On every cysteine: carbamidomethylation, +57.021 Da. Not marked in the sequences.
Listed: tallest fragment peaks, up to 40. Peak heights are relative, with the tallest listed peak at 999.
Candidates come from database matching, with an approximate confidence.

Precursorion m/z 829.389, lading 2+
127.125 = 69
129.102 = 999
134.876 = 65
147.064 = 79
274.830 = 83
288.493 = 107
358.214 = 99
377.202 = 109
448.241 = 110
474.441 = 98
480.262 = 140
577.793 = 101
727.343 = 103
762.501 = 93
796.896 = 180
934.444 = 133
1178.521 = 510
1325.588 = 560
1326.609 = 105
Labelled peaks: 377.202 (y3+), 448.241 (y4+), 934.444 (y9+), 1178.521 (y11+), 1325.588 (y12+), 727.343 (y13++), 480.262 (b4+), 129.102 (y1-H2O+)
Top hit: GFKFDESEAQAATEK (90%)
PTMs: none | Calculated mass: 1656.7631 Da | Bonds covered: 6 of 14 | Precursor neutral mass: 1656.763 Da | Order taken from the database: G1-F2, D5-E6, S7-A11, T13-K15

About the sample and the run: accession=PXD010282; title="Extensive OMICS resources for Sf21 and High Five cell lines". Species in the dataset: Spodoptera frugiperda and Trichoplusia ni. Digestion enzyme: trypsin. Charge deconvolution was applied to those fragments whose charge was readable.